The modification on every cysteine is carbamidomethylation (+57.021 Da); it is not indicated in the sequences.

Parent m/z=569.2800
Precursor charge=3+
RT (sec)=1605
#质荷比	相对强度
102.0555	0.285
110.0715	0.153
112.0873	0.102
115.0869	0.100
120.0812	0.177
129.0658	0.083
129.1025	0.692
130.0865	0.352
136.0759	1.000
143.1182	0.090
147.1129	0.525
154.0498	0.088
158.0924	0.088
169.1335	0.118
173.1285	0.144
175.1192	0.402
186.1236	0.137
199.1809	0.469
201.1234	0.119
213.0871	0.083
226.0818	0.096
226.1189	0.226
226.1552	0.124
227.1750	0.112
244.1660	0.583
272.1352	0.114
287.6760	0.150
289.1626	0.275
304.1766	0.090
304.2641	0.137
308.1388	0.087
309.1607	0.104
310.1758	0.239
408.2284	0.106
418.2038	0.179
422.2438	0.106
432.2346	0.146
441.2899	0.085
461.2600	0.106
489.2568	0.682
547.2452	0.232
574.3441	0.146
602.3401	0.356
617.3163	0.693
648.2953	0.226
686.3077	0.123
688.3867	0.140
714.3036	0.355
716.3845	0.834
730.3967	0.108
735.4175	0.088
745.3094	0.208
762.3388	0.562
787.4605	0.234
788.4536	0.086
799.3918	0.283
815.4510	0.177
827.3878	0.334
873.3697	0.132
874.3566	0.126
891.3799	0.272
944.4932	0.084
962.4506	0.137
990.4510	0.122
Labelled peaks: y_1 (175.1192) | y_2 (289.1626) | y_3 (418.2038) | y_4 (547.2452) | y_5 (648.2953) | y_6 (762.3388) | y_7 (891.3799) | y_8 (990.4510) | b_2 (304.1766) | b_3 (432.2346) | b_4 (489.2568) | b_5 (602.3401) | b_6 (716.3845) | b_7 (815.4510) | b_7++ (408.2284) | b_8 (944.4932) | y_1-NH3 (158.0924) | y_2-NH3 (272.1352) | y_6-NH3 (745.3094) | y_7-H2O (873.3697) | y_7-NH3 (874.3566) | a_4 (461.2600) | a_5 (574.3441) | a_6 (688.3867) | a_7 (787.4605) | E immonium (102.0555) | R-NH3 immonium (112.0873) | F immonium (120.0812)
Shortlist:
1. RFQGINVENTEENR	secure, 99%
Mods: none; Molecular formula: C70H112N24O26; Theoretical neutral mass: 1704.8180 Da; Mass error: +0.1 ppm; Cleavages seen: 12 of 13; Precursor neutral mass: 1704.818 Da

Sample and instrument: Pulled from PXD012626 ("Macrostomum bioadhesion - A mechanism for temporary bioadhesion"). Origin (species): Macrostomum lignano. The sample: strain: DV1. Cleavage enzyme: trypsin. Fragmentation by HCD; spectra measured on Q Exactive.